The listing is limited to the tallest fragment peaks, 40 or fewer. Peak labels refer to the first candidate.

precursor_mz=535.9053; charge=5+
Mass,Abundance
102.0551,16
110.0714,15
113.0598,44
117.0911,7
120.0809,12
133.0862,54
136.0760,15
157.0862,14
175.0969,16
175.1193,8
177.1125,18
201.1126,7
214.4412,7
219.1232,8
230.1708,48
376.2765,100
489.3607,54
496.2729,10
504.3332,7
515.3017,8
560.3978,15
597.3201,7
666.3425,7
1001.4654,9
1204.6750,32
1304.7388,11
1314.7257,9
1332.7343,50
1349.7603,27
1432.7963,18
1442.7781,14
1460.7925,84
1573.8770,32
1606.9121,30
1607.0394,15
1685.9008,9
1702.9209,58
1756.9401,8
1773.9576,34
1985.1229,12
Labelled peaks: 376.2765 [y1]; 489.3607 [y2]; 560.3978 [y3]; 496.2729 [b2]; 597.3201 [b3]; 1204.6750 [b6]; 1332.7343 [b7]; 1460.7925 [b8]; 1573.8770 [b9]; 1702.9209 [b10]; 1773.9576 [b11]; 666.3425 [b4-H2O]; 1314.7257 [b7-H2O]; 1442.7781 [b8-H2O]; 1685.9008 [b10-NH3]; 1756.9401 [b11-NH3]; 1304.7388 [a7]; 1432.7963 [a8]; 102.0551 [imm(E)]; 110.0714 [imm(H)]; 136.0760 [imm(Y)]; 230.1708 [cleaved tag]
Likeliest peptide: [TMT6plex]-EHTSYK[TMT6plex]QQLEAVNEAIK[TMT6plex]
Reliability: 99%
Chemical formula: C110[13C]12H198N27[15N]3O36
Bonds covered: 11 of 16
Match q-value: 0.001
Protein: Structural maintenance of chromosomes protein 2 (SMC2, O95347)
Taxon: Homo sapiens
Order not fixed by the main ion series: E1-H2, S4-K6, V12-E14

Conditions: organism=Homo sapiens. The sample: strain: iPSC line with NKX2-1 GFP and SFTPC tdTomato reporters; material: iPSC-derived alveolar epithelial type 2 cells; genotype: doxycycline-inducible KRAS G12D in AAVS1; extract: whole proteome; tmt mix: doxycycline vs vehicle. Digestion protease: trypsin. The experiment used Q Exactive HF-X as its mass spectrometer. The software merged each recognised isotope cluster into one peak at charge 1.